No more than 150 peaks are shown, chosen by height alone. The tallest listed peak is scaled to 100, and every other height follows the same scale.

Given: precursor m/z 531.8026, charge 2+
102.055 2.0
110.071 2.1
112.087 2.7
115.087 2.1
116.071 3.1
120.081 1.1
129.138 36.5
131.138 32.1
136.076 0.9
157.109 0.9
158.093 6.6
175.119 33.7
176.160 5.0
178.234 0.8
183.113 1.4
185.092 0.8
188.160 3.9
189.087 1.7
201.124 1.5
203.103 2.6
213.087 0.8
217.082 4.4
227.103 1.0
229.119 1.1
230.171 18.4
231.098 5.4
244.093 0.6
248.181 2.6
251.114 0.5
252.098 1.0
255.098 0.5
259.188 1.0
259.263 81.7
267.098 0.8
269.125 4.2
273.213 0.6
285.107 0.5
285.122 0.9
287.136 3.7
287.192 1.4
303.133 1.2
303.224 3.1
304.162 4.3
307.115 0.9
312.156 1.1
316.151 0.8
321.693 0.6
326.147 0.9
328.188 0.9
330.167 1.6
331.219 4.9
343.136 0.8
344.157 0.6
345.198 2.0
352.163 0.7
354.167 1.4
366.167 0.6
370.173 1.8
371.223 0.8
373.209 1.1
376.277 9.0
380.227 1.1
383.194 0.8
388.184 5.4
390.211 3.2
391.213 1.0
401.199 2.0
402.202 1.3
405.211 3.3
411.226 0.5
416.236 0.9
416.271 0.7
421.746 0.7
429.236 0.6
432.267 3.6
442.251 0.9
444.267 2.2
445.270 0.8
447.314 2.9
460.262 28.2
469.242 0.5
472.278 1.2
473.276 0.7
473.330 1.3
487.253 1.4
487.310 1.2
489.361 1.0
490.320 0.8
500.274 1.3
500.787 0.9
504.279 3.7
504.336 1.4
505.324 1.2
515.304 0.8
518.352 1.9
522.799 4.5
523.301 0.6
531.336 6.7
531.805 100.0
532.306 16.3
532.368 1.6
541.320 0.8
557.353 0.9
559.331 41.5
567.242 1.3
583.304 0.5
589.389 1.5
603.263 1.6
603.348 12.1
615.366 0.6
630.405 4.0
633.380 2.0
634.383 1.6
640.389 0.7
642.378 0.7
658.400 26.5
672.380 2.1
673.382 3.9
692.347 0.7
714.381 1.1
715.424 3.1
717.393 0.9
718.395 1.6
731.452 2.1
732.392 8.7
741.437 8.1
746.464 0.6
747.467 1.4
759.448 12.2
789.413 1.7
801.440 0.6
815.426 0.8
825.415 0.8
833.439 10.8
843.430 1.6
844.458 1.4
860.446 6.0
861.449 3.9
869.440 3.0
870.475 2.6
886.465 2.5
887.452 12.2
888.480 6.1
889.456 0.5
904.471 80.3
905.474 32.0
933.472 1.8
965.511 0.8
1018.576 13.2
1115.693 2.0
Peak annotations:
175.119 y_1 +R
304.162 y_2 +E
405.211 y_3 +T
504.279 y_4 +V
603.348 y_5 +V
732.392 y_6 +E
331.219 b_1 +(tmt)-T
460.262 b_2 +E
559.331 b_3 +V
658.400 b_4 +V
759.448 b_5 +T
157.109 y_1-H2O
158.093 y_1-NH3
287.136 y_2-NH3
388.184 y_3-NH3
487.253 y_4-NH3
714.381 y_6-H2O
442.251 b_2-H2O
541.320 b_3-H2O
640.389 b_4-H2O
741.437 b_5-H2O
870.475 b_6-H2O
303.224 a_1
432.267 a_2
630.405 a_4
731.452 a_5
522.799 precursor-H2O^2+
531.805 precursor^2+
312.156 internal VTE-H2O
328.188 internal EVV
330.167 internal VTE
429.236 internal EVVT
102.055 Imm-E
112.087 Imm-R-NH3
230.171 whole tag
129.138 reporter ion
131.138 reporter ion
523.301 precursor-H2O^2+ isotope
532.306 precursor^2+ isotope
Assignment: (tmt)-TEVVTER
Chance of being right: 99%
PTMs: a TMT 6/10/11-plex tag on the N-terminus | Molecular formula: C42[13C]4H80N11[15N]O16 | Backbone bonds with an ion: 6 of 6 | Source protein: Spore coat protein E (cotE, P14016) | Protein positions: 74-80 | Organism: Bacillus subtilis | Observed mass: 1061.591 Da

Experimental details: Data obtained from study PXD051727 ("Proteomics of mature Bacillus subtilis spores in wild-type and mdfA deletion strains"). Organism: Bacillus subtilis PY79. Sample conditions: strain: PY79; material: mature spores; extract: high pH reversed-phase peptide fraction; fraction: 1. Proteins were digested with trypsin. These spectra were measured on Orbitrap Fusion.